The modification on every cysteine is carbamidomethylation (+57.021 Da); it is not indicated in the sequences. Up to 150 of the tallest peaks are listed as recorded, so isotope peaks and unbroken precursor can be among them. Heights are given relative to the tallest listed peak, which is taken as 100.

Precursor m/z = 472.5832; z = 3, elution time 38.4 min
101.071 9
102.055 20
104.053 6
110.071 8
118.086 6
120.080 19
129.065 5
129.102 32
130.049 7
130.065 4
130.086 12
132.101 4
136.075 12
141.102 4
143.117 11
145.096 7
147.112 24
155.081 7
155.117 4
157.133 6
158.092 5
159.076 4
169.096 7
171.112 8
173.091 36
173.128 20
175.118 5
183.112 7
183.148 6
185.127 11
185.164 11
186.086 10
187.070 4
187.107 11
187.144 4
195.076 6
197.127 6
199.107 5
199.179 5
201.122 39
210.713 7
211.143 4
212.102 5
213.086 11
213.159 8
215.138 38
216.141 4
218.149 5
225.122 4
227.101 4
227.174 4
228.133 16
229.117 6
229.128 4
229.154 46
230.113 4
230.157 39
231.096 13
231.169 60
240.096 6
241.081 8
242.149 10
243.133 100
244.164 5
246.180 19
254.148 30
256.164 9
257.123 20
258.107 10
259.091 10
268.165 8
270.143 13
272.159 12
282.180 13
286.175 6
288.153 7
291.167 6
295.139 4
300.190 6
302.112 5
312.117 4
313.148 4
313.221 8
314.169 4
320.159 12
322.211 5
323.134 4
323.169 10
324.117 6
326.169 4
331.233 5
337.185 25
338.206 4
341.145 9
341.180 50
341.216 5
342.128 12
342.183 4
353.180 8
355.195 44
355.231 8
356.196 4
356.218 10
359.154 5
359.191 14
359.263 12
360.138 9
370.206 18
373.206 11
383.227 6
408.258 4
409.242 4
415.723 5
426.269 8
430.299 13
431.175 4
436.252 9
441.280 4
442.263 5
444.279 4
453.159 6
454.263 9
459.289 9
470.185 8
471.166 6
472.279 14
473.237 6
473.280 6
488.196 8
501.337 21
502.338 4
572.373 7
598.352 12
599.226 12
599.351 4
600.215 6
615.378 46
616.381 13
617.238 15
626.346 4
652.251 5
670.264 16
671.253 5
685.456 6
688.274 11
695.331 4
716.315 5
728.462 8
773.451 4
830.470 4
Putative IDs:
  QETEEALNAALVK | 99%
Mods: none | Elemental formula: C60H102N16O23 | Monoisotopic mass: 1414.7304 Da | Backbone bonds with an ion: 11 of 12 | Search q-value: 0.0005 | Protein: Myosin heavy chain, striated muscle-like isoform X1 (LOC116299520, A0A6P8IE54) | Residues the ladder does not order: Q1-E2
Interpreted peaks:
101.071 → a1
102.055 → immonium E
129.102 → y1-18
130.086 → y1-17
147.112 → y1
229.154 → y2-17
230.113 → a2
240.096 → b2-18
241.081 → b2-17
246.180 → y2
256.164 → internal-AAL
257.123 → internal-NAA
258.107 → b2
314.169 → internal-EAL
341.145 → b3-18
342.128 → b3-17
355.231 → internal-AALV
356.218 → y7-17^2
359.154 → b3
359.263 → y3
360.138 → internal-ETE
370.206 → internal-ALNA
430.299 → y4
431.175 → internal-TEEA
470.185 → b4-18
488.196 → b4
501.337 → y5
502.338 → y5 isotope
598.352 → y6-17
599.226 → b5-18
599.351 → y6-17 isotope
600.215 → b5-17
615.378 → y6
616.381 → y6 isotope
617.238 → b5
670.264 → b6-18
671.253 → b6-17
688.274 → b6
728.462 → y7

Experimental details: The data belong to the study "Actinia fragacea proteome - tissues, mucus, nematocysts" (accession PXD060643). Material from Actinia fragacea was analysed. Cleavage enzyme: trypsin. Fragmentation: HCD; instrument: Q Exactive HF.